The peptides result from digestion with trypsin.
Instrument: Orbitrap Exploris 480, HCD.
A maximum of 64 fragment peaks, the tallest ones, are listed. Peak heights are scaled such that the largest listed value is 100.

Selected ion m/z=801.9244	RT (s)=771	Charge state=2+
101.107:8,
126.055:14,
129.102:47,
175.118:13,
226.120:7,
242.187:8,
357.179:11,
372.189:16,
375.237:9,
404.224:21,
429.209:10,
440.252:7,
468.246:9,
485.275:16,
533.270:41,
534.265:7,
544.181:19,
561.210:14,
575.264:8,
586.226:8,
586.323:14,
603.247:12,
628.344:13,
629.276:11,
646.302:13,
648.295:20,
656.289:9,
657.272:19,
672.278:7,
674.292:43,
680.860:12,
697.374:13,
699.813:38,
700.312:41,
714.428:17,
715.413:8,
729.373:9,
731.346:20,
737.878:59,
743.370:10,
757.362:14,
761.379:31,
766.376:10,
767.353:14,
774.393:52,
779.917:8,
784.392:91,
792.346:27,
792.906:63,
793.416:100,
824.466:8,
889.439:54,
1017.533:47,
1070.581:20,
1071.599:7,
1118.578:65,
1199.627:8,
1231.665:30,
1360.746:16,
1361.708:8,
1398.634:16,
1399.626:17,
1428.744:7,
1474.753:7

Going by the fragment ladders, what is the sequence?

For precursor m/z 801.9244 and charge 2+: neutral mass 1601.834 Da.

We read the y series from the C-terminus, starting from water plus a proton (19.018):
y1 175.118: +156.100 = R
y(n) 404.224: +229.106 = tentatively Q + T, order unknown
y(n) 533.270: +129.046 = E
y(n) 648.295: +115.025 = D
y(n) 761.379: +113.084 = L/I
y(n) 889.439: +128.060 = Q
y(n) 1017.533: +128.094 = K
y(n) 1118.578: +101.045 = T
y(n) 1231.665: +113.087 = L/I
y(n) 1474.753: +243.088 = tentatively D + Q, or E + N, or G + W, order unknown
Whole peptide (MH+) minus the last y ion: 128.09 = K

Start at 1.007 (a proton) and follow the b series from the N-terminus:
b(n) 372.189: +371.182 = a gap, not read here
b(n) 485.275: +113.086 = L/I
b(n) 586.323: +101.048 = T
b(n) 1070.581: +484.258 = a gap, not read here
b(n) 1199.627: +129.046 = E
b(n) 1428.744: +229.117 = tentatively Q + T, order unknown
MH+ minus water minus the last b ion: 156.09 = R

Sequence with mass gaps: K(243.088 Da)LTKQLDE(229.117 Da)R. L is written for L/I.

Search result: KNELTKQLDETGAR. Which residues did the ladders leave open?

243.088 Da is NE, whose residues add up to 243.086.
229.117 Da is TGA, whose residues add up to 229.106.
Total: 1601.837 Da calculated, 1601.834 Da from the precursor.

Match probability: 0.99
Annotated peaks: 175.118 is y1 +R, 404.224 is y4 +TGA, 533.270 is y5 +E, 648.295 is y6 +D, 761.379 is y7 +L, 889.439 is y8 +Q, 1017.533 is y9 +K, 1118.578 is y10 +T, 1231.665 is y11 +L, 680.860 is y12²⁺ +E, 1474.753 is y13 +N, 737.878 is y13²⁺, 372.189 is b3 +KNE, 485.275 is b4 +L, 586.323 is b5 +T, 1070.581 is b9, 1199.627 is b10 +E, 1428.744 is b13 +TGA, 743.370 is y7-H2O, 729.373 is y13-NH3²⁺, 226.120 is b2-NH3, 468.246 is b4-NH3, 824.466 is b7-H2O, 101.107 is a1, 793.416 is precursor-NH3²⁺, 357.179 is int(NEL)